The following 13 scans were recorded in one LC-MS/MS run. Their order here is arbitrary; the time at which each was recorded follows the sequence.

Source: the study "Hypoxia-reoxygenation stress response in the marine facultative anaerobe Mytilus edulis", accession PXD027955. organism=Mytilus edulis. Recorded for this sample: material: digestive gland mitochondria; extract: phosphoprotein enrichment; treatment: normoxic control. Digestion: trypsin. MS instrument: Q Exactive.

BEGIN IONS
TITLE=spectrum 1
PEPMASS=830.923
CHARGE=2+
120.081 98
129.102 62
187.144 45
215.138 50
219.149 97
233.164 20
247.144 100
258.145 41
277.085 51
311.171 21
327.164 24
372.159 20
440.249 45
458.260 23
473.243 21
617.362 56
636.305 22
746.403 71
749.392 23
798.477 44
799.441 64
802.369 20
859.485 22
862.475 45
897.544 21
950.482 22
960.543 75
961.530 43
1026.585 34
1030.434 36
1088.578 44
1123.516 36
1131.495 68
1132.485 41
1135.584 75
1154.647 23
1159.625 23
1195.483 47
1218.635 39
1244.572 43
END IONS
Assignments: 617.362 y5, 746.403 y6 +E, 859.485 y7 +L, 960.543 y8 +T, 1088.578 y9 +Q, 1159.625 y10 +A, 215.138 b2 +IT, 802.369 b8, 129.102 y1-H2O, 258.145 y2-NH3, 187.144 a2
Sequences that fit: {"ITGDDAQTLETQIQK": "99%"}
Elution time: 74.2 minutes

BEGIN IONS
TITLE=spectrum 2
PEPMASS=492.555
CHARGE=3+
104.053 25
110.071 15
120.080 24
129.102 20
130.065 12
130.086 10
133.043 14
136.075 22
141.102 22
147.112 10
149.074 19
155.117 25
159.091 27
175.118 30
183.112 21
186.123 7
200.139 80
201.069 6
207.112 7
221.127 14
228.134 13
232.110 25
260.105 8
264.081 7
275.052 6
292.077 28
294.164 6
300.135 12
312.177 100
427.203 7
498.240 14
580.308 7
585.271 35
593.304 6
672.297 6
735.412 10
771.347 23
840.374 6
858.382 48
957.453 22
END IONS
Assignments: 175.118 y1 +R, 312.177 y2 +H, 427.203 y3 +D, 498.240 y4 +A, 585.271 y5 +S, 771.347 y6 +W, 858.382 y7 +S, 957.453 y8 +V, 228.134 b2 +NI, 294.164 y2-H2O, 840.374 y7-H2O, 672.297 y11-H2O++, 200.139 a2, 232.110 internal C[Carbamidomethyl]V-CO, 260.105 internal C[Carbamidomethyl]V, 264.081 internal MC[Carbamidomethyl]-CO, 292.077 internal MC[Carbamidomethyl], 104.053 imm(M), 110.071 imm(H), 133.043 imm(C(cam)), 159.091 imm(W)
Sequences that fit: {"NIMC[Carbamidomethyl]VSWSADHR": "99%"}
Elution time: 70.5 minutes

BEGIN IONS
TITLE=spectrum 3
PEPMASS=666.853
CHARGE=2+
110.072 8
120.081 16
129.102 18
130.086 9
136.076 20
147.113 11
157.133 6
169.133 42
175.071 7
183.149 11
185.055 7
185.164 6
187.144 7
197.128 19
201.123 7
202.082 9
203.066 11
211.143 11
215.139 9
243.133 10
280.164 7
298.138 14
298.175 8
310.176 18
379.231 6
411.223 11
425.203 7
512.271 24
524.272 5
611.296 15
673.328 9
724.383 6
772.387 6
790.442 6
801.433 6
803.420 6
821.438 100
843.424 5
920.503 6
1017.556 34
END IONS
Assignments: 147.113 y1 +K, 310.176 y2 +Y, 425.203 y3 +D, 524.272 y4 +V, 611.296 y5 +S, 724.383 y6 +L, 821.438 y7 +P, 411.223 y7++, 920.503 y8 +V, 1017.556 y9 +P, 203.066 b2 +DS, 512.271 b5 +LPV, 129.102 y1-H2O, 130.086 y1-NH3, 803.420 y7-H2O, 185.055 b2-H2O, 298.138 b3-H2O, 175.071 a2, 169.133 internal PV-CO, 183.149 internal LP-CO, 197.128 internal PV, 201.123 internal SL, 211.143 internal LP, 280.164 internal SLP-H2O, 298.175 internal SLP, 136.076 imm(Y)
Sequences that fit: {"DSLPVPLSVDYK": "99%"}
Elution time: 102.8 minutes

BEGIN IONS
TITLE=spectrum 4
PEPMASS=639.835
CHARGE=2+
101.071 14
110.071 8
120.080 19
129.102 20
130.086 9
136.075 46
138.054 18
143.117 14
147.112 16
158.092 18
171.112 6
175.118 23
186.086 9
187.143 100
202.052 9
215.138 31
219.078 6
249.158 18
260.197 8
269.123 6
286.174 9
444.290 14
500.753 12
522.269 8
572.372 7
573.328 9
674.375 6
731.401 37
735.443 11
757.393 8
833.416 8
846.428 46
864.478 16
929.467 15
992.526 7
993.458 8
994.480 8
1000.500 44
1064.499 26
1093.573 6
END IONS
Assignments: 147.112 y1 +K, 260.197 y2 +L, 572.372 y6, 735.443 y7 +Y, 864.478 y8 +E, 992.526 y9 +Q, 1093.573 y10 +T, 186.086 b2 +NA, 129.102 y1-H2O, 130.086 y1-NH3, 269.123 b3-H2O, 158.092 a2, 101.071 imm(Q), 136.075 imm(Y)
Sequences that fit: {"NATQEYAAAVLK": "99%"}
Elution time: 67.8 minutes

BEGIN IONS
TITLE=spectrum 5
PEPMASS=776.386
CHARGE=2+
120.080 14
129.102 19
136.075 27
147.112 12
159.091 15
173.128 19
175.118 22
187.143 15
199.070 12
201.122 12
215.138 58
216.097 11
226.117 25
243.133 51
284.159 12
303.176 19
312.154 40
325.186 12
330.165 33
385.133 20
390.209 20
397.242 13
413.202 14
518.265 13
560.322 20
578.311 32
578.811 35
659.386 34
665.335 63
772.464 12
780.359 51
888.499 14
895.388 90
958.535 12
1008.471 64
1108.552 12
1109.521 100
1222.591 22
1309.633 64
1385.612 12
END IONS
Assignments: 175.118 y1 +R, 303.176 y2 +Q, 390.209 y3 +S, 518.265 y4 +Q, 665.335 y5 +F, 780.359 y6 +D, 895.388 y7 +D, 1008.471 y8 +L, 1109.521 y9 +T, 1222.591 y10 +L, 1309.633 y11 +S, 243.133 b2 +LE, 330.165 b3 +S, 312.154 b3-H2O, 215.138 a2, 173.128 internal SL-CO, 201.122 internal SL, 216.097 internal QS, 120.080 imm(F)
Sequences that fit: {"LESLTLDDFQSQR": "99%"}
Elution time: 98.3 minutes

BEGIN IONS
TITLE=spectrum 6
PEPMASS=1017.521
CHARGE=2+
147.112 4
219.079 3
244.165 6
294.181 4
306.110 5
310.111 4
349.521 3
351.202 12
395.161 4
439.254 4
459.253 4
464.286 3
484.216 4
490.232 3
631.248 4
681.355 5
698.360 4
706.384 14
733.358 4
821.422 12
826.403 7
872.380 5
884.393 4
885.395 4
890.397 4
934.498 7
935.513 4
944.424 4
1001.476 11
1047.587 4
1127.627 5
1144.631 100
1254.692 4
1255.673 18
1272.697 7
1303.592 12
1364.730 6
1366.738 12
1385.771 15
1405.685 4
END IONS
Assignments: 147.112 y1 +K, 294.181 y2 +F, 351.202 y3 +G, 464.286 y4 +I, 706.384 y6 +NQ, 821.422 y7 +D, 934.498 y8 +L, 1047.587 y9 +L, 1144.631 y10 +P, 1272.697 y11 +Q, 1385.771 y12 +L, 890.397 b10, 1127.627 y10-NH3, 1254.692 y11-H2O, 1255.673 y11-NH3, 484.216 b7-H2O, 631.248 b8-H2O, 826.403 b10-CH4SO, 872.380 b10-H2O, 219.079 internal AM[Oxidation], 306.110 internal SAM[Oxidation], 439.254 internal PLLD, 681.355 internal PLLDNQ
Sequences that fit: {"AGGSASAM[Oxidation]LQPLLDNQIGFK": "99%"}
Elution time: 102.9 minutes

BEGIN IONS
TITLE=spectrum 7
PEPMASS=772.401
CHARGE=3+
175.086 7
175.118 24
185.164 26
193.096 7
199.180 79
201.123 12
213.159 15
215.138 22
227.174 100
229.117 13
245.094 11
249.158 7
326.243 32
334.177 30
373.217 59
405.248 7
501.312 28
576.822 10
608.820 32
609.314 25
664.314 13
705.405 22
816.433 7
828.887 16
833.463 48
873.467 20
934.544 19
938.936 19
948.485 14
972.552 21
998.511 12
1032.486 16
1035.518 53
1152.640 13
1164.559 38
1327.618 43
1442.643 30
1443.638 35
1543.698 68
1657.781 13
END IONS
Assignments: 175.118 y1 +R, 373.217 y3 +PT, 501.312 y4 +K, 705.405 y6 +GF, 833.463 y7 +Q, 948.485 y8 +D, 1035.518 y9 +S, 1164.559 y10 +E, 1327.618 y11 +Y, 664.314 y11++, 1442.643 y12 +D, 1543.698 y13 +T, 828.887 y14++ +I, 938.936 y16++ +GY, 227.174 b2 +LL, 326.243 b3 +V, 816.433 y7-NH3, 199.180 a2, 185.164 internal LV-CO, 213.159 internal LV, 215.138 internal IT, 334.177 internal IGY, 1443.638 y12 isotope
Sequences that fit: {"LLVIGYITDYESDQGFKPTR": "99%"}
Elution time: 118.9 minutes

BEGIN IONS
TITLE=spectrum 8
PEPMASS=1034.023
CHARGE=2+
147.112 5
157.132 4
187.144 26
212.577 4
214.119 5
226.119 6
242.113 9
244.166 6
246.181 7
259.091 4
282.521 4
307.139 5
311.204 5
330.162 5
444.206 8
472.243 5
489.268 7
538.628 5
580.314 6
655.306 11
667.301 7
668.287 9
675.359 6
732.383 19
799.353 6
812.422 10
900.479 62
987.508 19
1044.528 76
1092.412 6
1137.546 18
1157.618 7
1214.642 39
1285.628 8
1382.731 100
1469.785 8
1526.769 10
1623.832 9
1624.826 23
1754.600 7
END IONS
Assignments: 147.112 y1 +K, 246.181 y2 +V, 489.268 y4 +QD, 675.359 y6 +SV, 732.383 y7 +G, 900.479 y9 +PA, 987.508 y10 +S, 1044.528 y11 +G, 1157.618 y12 +I, 1214.642 y13 +G, 1382.731 y15 +PA, 1469.785 y16 +S, 1526.769 y17 +G, 1623.832 y18 +P, 812.422 y18++, 330.162 b3 +TLD, 444.206 b4 +N, 472.243 y4-NH3, 667.301 b7-H2O, 668.287 b7-NH3, 187.144 a2, 226.119 internal PAG, 242.113 internal PGS
Sequences that fit: {"TLDNPGSPAGIGSPAGSVQDVK": "99%"}
Elution time: 73.6 minutes

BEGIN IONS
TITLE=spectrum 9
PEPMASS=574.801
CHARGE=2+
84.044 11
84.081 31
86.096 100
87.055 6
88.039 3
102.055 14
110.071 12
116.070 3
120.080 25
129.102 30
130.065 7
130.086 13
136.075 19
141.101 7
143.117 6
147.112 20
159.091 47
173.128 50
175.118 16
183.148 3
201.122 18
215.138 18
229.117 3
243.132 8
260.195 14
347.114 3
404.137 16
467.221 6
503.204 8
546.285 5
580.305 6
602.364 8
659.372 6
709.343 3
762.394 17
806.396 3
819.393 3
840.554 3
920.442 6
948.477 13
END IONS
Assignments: 147.112 y1 +K, 260.195 y2 +I, 602.364 y5 +GWV, 762.394 y6 +C[Carbamidomethyl], 948.477 y7 +W, 201.122 b2 +SL, 129.102 y1-H2O, 130.086 y1-NH3, 173.128 a2, 347.114 internal WC[Carbamidomethyl], 404.137 internal WC[Carbamidomethyl]G, 503.204 internal C[Carbamidomethyl]GWV, 84.081 imm(K-NH3), 86.096 imm(L/I), 159.091 imm(W)
Sequences that fit: {"SLWC[Carbamidomethyl]GWVIK": "99%"}
Elution time: 107.3 minutes

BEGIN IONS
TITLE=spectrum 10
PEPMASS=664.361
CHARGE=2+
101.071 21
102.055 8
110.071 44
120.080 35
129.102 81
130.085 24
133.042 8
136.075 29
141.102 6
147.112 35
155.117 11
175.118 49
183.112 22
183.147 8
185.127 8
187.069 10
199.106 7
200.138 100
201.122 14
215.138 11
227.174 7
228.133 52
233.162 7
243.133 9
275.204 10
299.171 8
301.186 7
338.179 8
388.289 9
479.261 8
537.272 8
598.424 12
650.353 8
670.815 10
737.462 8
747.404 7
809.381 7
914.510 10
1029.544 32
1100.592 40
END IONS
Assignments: 147.112 y1 +K, 275.204 y2 +K, 388.289 y3 +L, 598.424 y5 +PI, 914.510 y8 +SDN, 1029.544 y9 +D, 1100.592 y10 +A, 228.133 b2 +NL, 299.171 b3 +A, 129.102 y1-H2O, 130.085 y1-NH3, 200.138 a2, 185.127 internal LA, 187.069 internal AD, 227.174 internal IL
Sequences that fit: {"NLADSDNPILKK": "99%"}
Elution time: 56.3 minutes

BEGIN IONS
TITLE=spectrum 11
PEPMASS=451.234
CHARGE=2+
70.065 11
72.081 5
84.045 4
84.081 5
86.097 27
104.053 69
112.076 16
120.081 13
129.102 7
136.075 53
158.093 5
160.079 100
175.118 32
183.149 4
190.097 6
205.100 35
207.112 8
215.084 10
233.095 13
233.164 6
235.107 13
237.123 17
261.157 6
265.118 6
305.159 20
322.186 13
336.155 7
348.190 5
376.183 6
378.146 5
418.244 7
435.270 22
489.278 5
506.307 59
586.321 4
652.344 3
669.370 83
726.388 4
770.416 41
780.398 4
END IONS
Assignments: 175.118 y1 +R, 322.186 y2 +F, 669.370 y5 +TVF, 770.416 y6 +T, 233.095 b2 +MT, 158.093 y1-NH3, 305.159 y2-NH3, 652.344 y5-NH3, 215.084 b2-H2O, 205.100 a2, 348.190 internal TVF, 72.081 imm(V), 104.053 imm(M), 120.081 imm(F)
Sequences that fit: {"MTTVFFR": "95%"}
Elution time: 78.1 minutes

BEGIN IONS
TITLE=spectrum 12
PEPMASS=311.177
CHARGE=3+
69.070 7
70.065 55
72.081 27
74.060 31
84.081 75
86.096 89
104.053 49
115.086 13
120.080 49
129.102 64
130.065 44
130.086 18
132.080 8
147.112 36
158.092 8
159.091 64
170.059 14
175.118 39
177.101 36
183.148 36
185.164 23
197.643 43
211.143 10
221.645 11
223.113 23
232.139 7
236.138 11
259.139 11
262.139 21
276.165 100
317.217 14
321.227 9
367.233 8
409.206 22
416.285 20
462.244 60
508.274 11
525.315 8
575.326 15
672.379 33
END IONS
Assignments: 175.118 y1 +R, 276.165 y2 +T, 462.244 y3 +W, 575.326 y4 +I, 672.379 y5 +P, 158.092 y1-NH3, 259.139 y2-NH3, 223.113 y3-NH3++, 183.148 internal PI-CO, 211.143 internal PI, 525.315 internal KPIW, 70.065 imm(P), 74.060 imm(T), 84.081 imm(K-NH3), 86.096 imm(L/I), 104.053 imm(M), 159.091 imm(W)
Sequences that fit: {"MKPIWTR": "99%"}
Elution time: 45.7 minutes

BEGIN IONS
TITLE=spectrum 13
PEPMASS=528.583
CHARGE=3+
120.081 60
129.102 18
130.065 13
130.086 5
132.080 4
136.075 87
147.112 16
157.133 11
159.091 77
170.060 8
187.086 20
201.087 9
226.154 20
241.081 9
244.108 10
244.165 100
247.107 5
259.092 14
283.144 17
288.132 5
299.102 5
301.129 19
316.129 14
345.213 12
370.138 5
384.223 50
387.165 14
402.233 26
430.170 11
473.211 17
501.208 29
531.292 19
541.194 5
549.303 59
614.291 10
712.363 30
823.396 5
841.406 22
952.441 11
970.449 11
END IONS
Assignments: 147.112 y1 +K, 244.165 y2 +P, 345.213 y3 +T, 402.233 y4 +G, 549.303 y5 +F, 712.363 y6 +Y, 841.406 y7 +E, 970.449 y8 +E, 301.129 b3 +GGW, 430.170 b4 +E, 501.208 b5 +A, 614.291 b6 +I, 129.102 y1-H2O, 130.086 y1-NH3, 226.154 y2-H2O, 384.223 y4-H2O, 531.292 y5-H2O, 823.396 y7-H2O, 952.441 y8-H2O, 473.211 a5, 201.087 internal EA, 241.081 internal EE-H2O, 244.108 internal GW, 259.092 internal EE, 288.132 internal WE-CO, 316.129 internal WE, 387.165 internal WEA, 120.081 imm(F), 136.075 imm(Y), 159.091 imm(W)
Sequences that fit: {"GGWEAIEEYFGTPK": "99%"}
Elution time: 135.0 minutes